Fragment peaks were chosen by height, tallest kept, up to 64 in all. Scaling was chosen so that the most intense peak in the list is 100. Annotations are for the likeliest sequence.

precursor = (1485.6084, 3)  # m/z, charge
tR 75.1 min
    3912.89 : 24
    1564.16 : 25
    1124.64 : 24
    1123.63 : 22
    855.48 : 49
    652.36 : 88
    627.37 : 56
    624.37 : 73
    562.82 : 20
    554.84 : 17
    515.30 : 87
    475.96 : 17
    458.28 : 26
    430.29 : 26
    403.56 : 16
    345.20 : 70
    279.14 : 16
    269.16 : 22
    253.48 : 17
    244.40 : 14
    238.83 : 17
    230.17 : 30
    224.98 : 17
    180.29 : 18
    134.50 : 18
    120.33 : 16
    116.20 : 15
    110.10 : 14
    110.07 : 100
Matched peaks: 110.07 (imm(H)), 652.36 (b4+), 515.30 (b3+), 624.37 (a4+), 345.20 (b1+), 627.37 (DPGK[TMT6plex] internal), 855.48 (PGK[TMT6plex]DLD internal), 230.17 (tag ion), 458.28 (b2+), 430.29 (a2+), 1124.64 (y8+ M+1), 269.16 (y2+), 1123.63 (y8+)
Top candidate: [TMT6plex]-DLGHPVEEEDELES[Phospho]GDQEDEDDES[Phospho]EDPGK[TMT6plex]DLDHI
How sure: low
Neutral mass: 4453.803 Da

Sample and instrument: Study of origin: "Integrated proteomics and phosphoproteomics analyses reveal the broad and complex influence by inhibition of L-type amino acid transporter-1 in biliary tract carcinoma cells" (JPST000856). The sample was taken from Homo sapiens. Recorded for this sample: strain: KKU-100; material: biliary tract cancer cells; extract: IMAC phosphopeptide enrichment. Digested with trypsin. Data were collected on Q Exactive.